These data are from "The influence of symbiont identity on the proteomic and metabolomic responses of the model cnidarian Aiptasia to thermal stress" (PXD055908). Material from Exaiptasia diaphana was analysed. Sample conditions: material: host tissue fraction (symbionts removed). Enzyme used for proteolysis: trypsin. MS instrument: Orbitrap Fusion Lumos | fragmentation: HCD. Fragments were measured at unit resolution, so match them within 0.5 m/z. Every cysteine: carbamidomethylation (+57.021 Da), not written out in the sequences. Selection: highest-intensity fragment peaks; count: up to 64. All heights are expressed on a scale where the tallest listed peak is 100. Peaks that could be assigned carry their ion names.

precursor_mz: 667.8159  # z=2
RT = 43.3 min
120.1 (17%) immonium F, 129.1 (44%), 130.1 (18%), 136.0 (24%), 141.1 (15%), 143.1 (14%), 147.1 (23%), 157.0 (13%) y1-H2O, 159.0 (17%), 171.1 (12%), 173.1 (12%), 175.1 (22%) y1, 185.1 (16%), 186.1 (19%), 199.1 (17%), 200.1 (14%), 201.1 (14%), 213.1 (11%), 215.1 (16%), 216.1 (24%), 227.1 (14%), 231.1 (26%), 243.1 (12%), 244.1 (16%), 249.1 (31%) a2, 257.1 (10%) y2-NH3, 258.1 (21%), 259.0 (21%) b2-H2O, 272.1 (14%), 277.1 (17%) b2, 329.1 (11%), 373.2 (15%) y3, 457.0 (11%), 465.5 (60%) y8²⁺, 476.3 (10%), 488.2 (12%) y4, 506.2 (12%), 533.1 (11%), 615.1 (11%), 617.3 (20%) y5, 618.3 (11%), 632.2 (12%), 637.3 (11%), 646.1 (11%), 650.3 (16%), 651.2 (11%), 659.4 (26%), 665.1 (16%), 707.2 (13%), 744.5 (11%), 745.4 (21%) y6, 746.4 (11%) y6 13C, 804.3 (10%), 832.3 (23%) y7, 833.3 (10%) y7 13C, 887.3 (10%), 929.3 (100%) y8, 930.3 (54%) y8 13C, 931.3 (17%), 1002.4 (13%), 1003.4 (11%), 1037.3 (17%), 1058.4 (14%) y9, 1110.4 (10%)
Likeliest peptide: EFEPSQEDVVR, 99%
Mods: none
Precursor error: +1.7 ppm
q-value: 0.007
Protein match: Arf-GAP domain-containing protein (A0A913WTF6)
Location: 623-633
Protein's organism: Exaiptasia diaphana
Neutral mass: 1333.617 Da
Order taken from the database: E1-F2